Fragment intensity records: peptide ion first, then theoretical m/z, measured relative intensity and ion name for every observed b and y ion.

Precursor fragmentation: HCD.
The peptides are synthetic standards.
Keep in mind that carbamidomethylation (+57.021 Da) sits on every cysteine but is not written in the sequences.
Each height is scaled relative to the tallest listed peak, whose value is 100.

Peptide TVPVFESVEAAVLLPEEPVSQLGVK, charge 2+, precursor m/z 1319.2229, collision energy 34
m=1182.636 h=100 (y(11)+)
m=827.499 h=35 (y(8)+)
m=1295.721 h=29 (y(12)+)
m=1408.805 h=22 (y(13)+)
m=631.377 h=20 (y(6)+)
m=1507.873 h=11 (y(14)+)
m=416.287 h=9 (y(4)+)
m=956.541 h=8 (y(9)+)
m=298.176 h=8 (b(3)+)
m=1578.910 h=6 (y(15)+)
m=544.345 h=6 (y(5)+)
m=303.203 h=6 (y(3)+)
m=201.123 h=5 (b(2)+)
m=147.113 h=4 (y(1)+)
m=1059.536 h=4 (b(10)+)
m=1778.990 h=3 (y(17)+)
m=1130.573 h=3 (b(11)+)
m=246.181 h=3 (y(2)+)

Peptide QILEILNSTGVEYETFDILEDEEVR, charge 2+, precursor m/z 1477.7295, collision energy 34
m=1002.510 h=100 (y(8)+)
m=484.277 h=100 (b(4)+)
m=532.273 h=74 (y(4)+)
m=242.150 h=66 (b(2)+)
m=889.426 h=54 (y(7)+)
m=1786.802 h=48 (y(14)+)
m=175.119 h=47 (y(1)+)
m=355.234 h=44 (b(3)+)
m=1365.653 h=44 (y(11)+)
m=1657.759 h=42 (y(13)+)
m=597.361 h=41 (b(5)+)
m=647.299 h=38 (y(5)+)
m=274.187 h=36 (y(2)+)
m=1494.696 h=36 (y(12)+)
m=1264.606 h=23 (y(10)+)
m=1942.892 h=22 (y(16)+)
m=1117.537 h=21 (y(9)+)
m=776.342 h=21 (y(6)+)
m=710.445 h=14 (b(6)+)
m=403.230 h=14 (y(3)+)

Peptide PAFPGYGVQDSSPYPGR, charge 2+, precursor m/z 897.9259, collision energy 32
m=169.097 h=100 (b(2)+)
m=740.347 h=68 (y(14)++)
m=1479.686 h=58 (y(14)+)
m=316.166 h=32 (b(3)+)
m=329.193 h=32 (y(3)+)
m=1006.459 h=26 (y(9)+)
m=813.881 h=23 (y(15)++)
m=1162.549 h=22 (y(11)+)
m=763.373 h=21 (y(7)+)
m=878.400 h=16 (y(8)+)
m=175.119 h=15 (y(1)+)
m=589.309 h=14 (y(5)+)
m=1382.634 h=14 (y(13)+)
m=1105.527 h=13 (y(10)+)
m=492.257 h=9 (y(4)+)
m=470.240 h=7 (b(5)+)
m=676.341 h=7 (y(6)+)
m=1303.595 h=6 (b(13)+)
m=633.303 h=6 (b(6)+)
m=413.218 h=5 (b(4)+)
m=1119.510 h=5 (b(11)+)
m=553.267 h=5 (y(10)++)
m=1325.612 h=4 (y(12)+)
m=503.733 h=4 (y(9)++)
m=690.325 h=3 (b(7)+)
m=663.310 h=2 (y(12)++)
m=849.400 h=1 (y(16)++)
m=1206.543 h=1 (b(12)+)
m=232.140 h=1 (y(2)+)
m=691.820 h=1 (y(13)++)
m=917.452 h=1 (b(9)+)
m=1466.659 h=1 (b(14)+)
m=1626.755 h=1 (y(15)+)
m=1563.711 h=1 (b(15)+)

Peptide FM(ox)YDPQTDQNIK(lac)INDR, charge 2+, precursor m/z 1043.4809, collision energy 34
m=1513.760 h=100 (y(12)+)
m=717.389 h=59 (y(5)+)
m=295.111 h=47 (b(2)+)
m=1288.649 h=44 (y(10)+)
m=404.189 h=43 (y(3)+)
m=1072.575 h=40 (y(8)+)
m=517.273 h=32 (y(4)+)
m=175.119 h=31 (y(1)+)
m=1187.601 h=28 (y(9)+)
m=573.201 h=25 (b(4)+)
m=757.384 h=20 (y(12)++)
m=944.516 h=18 (y(7)+)
m=830.473 h=14 (y(6)+)
m=1791.851 h=14 (y(14)+)
m=1416.708 h=13 (y(11)+)
m=458.174 h=11 (b(3)+)

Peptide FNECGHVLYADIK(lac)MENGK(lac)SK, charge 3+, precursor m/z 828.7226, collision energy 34
m=865.408 h=100 (y(7)+)
m=734.368 h=55 (y(6)+)
m=1065.525 h=53 (y(8)+)
m=605.325 h=36 (y(5)+)
m=491.282 h=28 (y(4)+)
m=234.145 h=19 (y(2)+)
m=147.113 h=14 (y(1)+)
m=262.119 h=12 (b(2)+)
m=434.261 h=12 (y(3)+)
m=533.266 h=10 (y(8)++)
m=1178.609 h=8 (y(9)+)
m=1293.635 h=8 (y(10)+)
m=1364.673 h=6 (y(11)+)
m=875.900 h=5 (b(14)++)
m=391.161 h=4 (b(3)+)
m=1527.736 h=3 (y(12)+)
m=1640.820 h=2 (y(13)+)

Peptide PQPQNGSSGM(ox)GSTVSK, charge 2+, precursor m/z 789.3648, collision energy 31
m=226.119 h=100 (b(2)+)
m=234.145 h=31 (y(2)+)
m=1013.457 h=15 (y(11)+)
m=578.314 h=10 (y(6)+)
m=147.113 h=8 (y(1)+)
m=1144.469 h=7 (b(12)+)
m=782.371 h=5 (y(8)+)
m=956.435 h=4 (y(10)+)
m=434.261 h=3 (y(4)+)
m=451.230 h=3 (b(4)+)
m=333.213 h=3 (y(3)+)
m=740.838 h=3 (y(15)++)
m=435.205 h=1 (y(9)++)
m=869.403 h=1 (y(9)+)
m=323.171 h=1 (b(3)+)
m=521.293 h=1 (y(5)+)

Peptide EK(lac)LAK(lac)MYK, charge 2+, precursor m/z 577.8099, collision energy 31
m=825.454 h=100 (y(6)+)
m=712.370 h=86 (y(5)+)
m=641.333 h=42 (y(4)+)
m=441.217 h=40 (y(3)+)
m=310.176 h=38 (y(2)+)
m=147.113 h=34 (y(1)+)
m=330.166 h=27 (b(2)+)
m=513.289 h=10 (y(7)++)
m=443.250 h=7 (b(3)+)
m=413.231 h=4 (y(6)++)
m=514.287 h=3 (b(4)+)
m=1025.570 h=2 (y(7)+)
m=356.689 h=1 (y(5)++)
m=845.444 h=1 (b(6)+)
m=357.705 h=1 (b(5)++)

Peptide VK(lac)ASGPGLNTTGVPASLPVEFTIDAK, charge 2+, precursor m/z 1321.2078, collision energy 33
m=1387.747 h=100 (y(13)+)
m=1019.541 h=68 (y(9)+)
m=694.377 h=24 (y(6)+)
m=823.420 h=17 (y(7)+)
m=1543.837 h=14 (y(15)+)
m=300.192 h=13 (b(2)+)
m=547.309 h=13 (y(5)+)
m=333.177 h=12 (y(3)+)
m=1132.625 h=10 (y(10)+)
m=1219.657 h=10 (y(11)+)
m=371.229 h=9 (b(3)+)
m=1859.975 h=9 (y(18)+)
m=669.357 h=8 (b(7)+)
m=896.484 h=8 (b(9)+)
m=1290.694 h=7 (y(12)+)
m=218.150 h=6 (y(2)+)
m=458.261 h=5 (b(4)+)
m=147.113 h=5 (y(1)+)
m=922.488 h=5 (y(8)+)

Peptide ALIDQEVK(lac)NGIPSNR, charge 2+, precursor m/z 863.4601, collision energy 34
m=473.247 h=100 (y(4)+)
m=957.511 h=26 (y(8)+)
m=757.395 h=19 (y(7)+)
m=1056.580 h=18 (y(9)+)
m=1428.708 h=14 (y(12)+)
m=1185.622 h=14 (y(10)+)
m=185.128 h=11 (b(2)+)
m=643.352 h=11 (y(6)+)
m=1313.681 h=7 (y(11)+)
m=175.119 h=7 (y(1)+)
m=670.341 h=5 (b(6)+)
m=1140.589 h=4 (b(10)+)
m=586.331 h=3 (y(5)+)
m=376.194 h=3 (y(3)+)
m=1541.792 h=3 (y(13)+)
m=298.213 h=2 (b(3)+)
m=413.239 h=2 (b(4)+)
m=769.409 h=2 (b(7)+)
m=541.298 h=2 (b(5)+)
m=289.162 h=2 (y(2)+)
m=969.525 h=1 (b(8)+)

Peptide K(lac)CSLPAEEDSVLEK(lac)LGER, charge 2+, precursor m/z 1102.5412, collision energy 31
m=1102.610 h=100 (y(9)+)
m=1643.812 h=69 (y(14)+)
m=474.267 h=39 (y(4)+)
m=916.510 h=29 (y(7)+)
m=175.119 h=22 (y(1)+)
m=1346.680 h=21 (y(11)+)
m=674.383 h=20 (y(5)+)
m=1546.760 h=19 (y(13)+)
m=803.426 h=19 (y(6)+)
m=822.410 h=19 (y(14)++)
m=1217.637 h=14 (y(10)+)
m=448.186 h=13 (b(3)+)
m=878.952 h=11 (y(15)++)
m=1475.722 h=9 (y(12)+)
m=1189.504 h=7 (b(10)+)
m=304.162 h=5 (y(2)+)
m=1015.578 h=5 (y(8)+)
m=1756.896 h=4 (y(15)+)
m=1102.472 h=4 (b(9)+)
m=865.911 h=3 (b(14)++)
m=551.740 h=2 (b(9)++)
m=738.365 h=1 (y(12)++)
m=1288.573 h=1 (b(11)+)
m=1843.928 h=1 (y(16)+)
m=1900.921 h=1 (b(16)+)
m=361.154 h=1 (b(2)+)

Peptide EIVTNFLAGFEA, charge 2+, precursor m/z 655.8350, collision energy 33
m=704.361 h=100 (b(6)+)
m=243.134 h=86 (b(2)+)
m=219.098 h=70 (y(2)+)
m=342.202 h=21 (b(3)+)
m=945.504 h=20 (b(9)+)
m=817.445 h=17 (b(7)+)
m=557.293 h=15 (b(5)+)
m=366.166 h=14 (y(3)+)
m=494.225 h=11 (y(5)+)
m=423.187 h=7 (y(4)+)
m=443.250 h=6 (b(4)+)
m=888.483 h=5 (b(8)+)
m=1092.572 h=3 (b(10)+)